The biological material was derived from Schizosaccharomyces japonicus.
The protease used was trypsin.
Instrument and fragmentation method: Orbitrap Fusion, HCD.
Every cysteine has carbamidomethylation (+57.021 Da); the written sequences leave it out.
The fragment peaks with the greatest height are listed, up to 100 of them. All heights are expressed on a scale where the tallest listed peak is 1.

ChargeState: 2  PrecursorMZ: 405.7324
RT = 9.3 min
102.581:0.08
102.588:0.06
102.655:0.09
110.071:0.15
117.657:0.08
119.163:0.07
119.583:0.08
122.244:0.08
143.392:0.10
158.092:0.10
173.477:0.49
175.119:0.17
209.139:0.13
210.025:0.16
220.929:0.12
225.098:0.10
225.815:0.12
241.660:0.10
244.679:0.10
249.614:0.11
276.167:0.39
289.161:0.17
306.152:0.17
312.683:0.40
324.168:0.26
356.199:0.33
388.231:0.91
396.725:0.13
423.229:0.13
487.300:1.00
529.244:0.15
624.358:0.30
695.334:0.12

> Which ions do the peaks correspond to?
175.12 -> y1 | 289.16 -> y3 | 388.23 -> y4 | 487.30 -> y5 | 624.36 -> y6 | 312.68 -> y6^2 | 356.20 -> y7^2 | 324.17 -> b3 | 158.09 -> y1-NH3 | 306.15 -> b3-H2O | 396.73 -> precursor-H2O^2 | 225.10 -> int(SH) | 110.07 -> Imm-H

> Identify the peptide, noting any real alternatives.
VSHVVGGR
Confidence in the match: confident, 99%

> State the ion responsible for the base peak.
The signal at m/z 487.300 corresponds to y5, namely the last 5 residues (VVGGR), charge 1+.